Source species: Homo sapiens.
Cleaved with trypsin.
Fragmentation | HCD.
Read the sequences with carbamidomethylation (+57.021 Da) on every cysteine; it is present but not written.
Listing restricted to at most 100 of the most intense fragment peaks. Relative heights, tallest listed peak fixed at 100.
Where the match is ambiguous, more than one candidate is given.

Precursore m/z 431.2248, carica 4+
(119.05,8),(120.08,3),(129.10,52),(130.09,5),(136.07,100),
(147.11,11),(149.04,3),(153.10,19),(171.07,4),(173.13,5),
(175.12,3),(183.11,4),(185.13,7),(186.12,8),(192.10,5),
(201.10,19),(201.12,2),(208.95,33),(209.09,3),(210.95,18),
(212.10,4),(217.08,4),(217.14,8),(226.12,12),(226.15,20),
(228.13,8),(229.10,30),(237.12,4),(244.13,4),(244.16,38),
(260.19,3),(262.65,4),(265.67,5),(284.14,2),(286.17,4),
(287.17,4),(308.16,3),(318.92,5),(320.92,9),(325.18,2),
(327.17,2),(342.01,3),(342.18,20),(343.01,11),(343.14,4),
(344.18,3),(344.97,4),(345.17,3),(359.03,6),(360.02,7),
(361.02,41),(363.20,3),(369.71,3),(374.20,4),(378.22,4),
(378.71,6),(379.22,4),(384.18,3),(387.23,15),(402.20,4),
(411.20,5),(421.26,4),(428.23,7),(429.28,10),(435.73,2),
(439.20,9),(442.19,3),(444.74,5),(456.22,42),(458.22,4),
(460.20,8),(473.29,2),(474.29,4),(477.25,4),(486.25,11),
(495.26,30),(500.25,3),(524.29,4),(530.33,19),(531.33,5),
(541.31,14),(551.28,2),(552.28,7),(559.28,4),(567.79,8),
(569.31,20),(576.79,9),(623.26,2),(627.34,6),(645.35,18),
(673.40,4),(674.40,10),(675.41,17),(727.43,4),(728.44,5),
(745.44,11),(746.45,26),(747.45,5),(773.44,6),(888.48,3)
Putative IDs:
- PMINLYTDKDTGKPK as its M+1 isotope [high, 90%]
Formula: C76H125N19O24S | Cleavages seen: 12 of 14
Fragment assignments: y1-H2O at 129.10, y1-NH3 at 130.09, imm Y at 136.07, y1 at 147.11, int GK at 186.12, a2 at 201.10, int TD at 217.08, y2-H2O at 226.15, int IN at 228.13, b2 at 229.10, int DK at 244.13, y2 at 244.16, y5^2+ at 265.67, int TDK-H2O at 327.17, b3 at 342.18, int TDK at 345.17, y7-H2O^2+ at 378.22, y7-NH3^2+ at 378.71, y7^2+ at 387.23, int KDTG at 402.20, a4 at 428.23, y4 at 429.28, y8-H2O^2+ at 435.73, b4-NH3 at 439.20, y8^2+ at 444.74, b4 at 456.22, int TDKD at 460.20, y9-H2O^2+ at 486.25, y9^2+ at 495.26, a5 at 541.31, b5-NH3 at 552.28, y10-H2O^2+ at 567.79, b5 at 569.31, y10^2+ at 576.79, y6-H2O at 627.34, y6 at 645.35, y7 at 773.44, y8 at 888.48